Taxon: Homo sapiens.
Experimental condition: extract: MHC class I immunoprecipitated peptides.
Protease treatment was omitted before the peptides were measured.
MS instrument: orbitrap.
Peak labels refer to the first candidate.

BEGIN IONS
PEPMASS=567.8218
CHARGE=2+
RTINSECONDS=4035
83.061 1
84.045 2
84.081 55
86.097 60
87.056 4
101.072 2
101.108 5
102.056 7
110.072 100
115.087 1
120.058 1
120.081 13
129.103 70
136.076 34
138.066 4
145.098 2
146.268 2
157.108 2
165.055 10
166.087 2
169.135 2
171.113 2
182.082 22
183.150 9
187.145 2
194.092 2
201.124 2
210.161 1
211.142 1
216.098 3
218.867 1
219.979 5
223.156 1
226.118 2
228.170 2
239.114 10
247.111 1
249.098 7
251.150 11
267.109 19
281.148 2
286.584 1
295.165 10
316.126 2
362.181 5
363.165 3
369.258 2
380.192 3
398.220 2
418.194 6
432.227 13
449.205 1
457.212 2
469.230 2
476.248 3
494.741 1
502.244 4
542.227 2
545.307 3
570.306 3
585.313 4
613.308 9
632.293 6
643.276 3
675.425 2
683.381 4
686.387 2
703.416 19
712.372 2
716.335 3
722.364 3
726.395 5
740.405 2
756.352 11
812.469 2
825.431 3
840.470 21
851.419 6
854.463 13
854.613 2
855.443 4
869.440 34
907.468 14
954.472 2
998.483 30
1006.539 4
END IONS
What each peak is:
| m/z | ion |
|---|---|
| 182.082 | y1 |
| 295.165 | y2 |
| 432.227 | y3 |
| 545.307 | y4 |
| 907.468 | y7 |
| 1006.539 | y8 |
| 228.170 | b2 |
| 703.416 | b6 |
| 840.470 | b7 |
| 210.161 | b2-H2O |
| 211.142 | b2-NH3 |
| 686.387 | b6-NH3 |
| 101.108 | a1 |
| 216.098 | internal SQ |
| 223.156 | internal IH-CO |
| 251.150 | internal IH |
| 363.165 | internal SQF |
| 398.220 | internal FIH |
| 476.248 | internal SQFI |
| 84.045 | Q-NH3 immonium |
| 84.081 | K-NH3 immonium |
| 86.097 | L/I immonium |
| 101.072 | Q immonium |
| 110.072 | H immonium |
| 120.081 | F immonium |
| 136.076 | Y immonium |
Candidate: KVSQFIHLY (almost certain)
Mods: none
Error: +5.0 ppm
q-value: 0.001
Protein's organism: Homo sapiens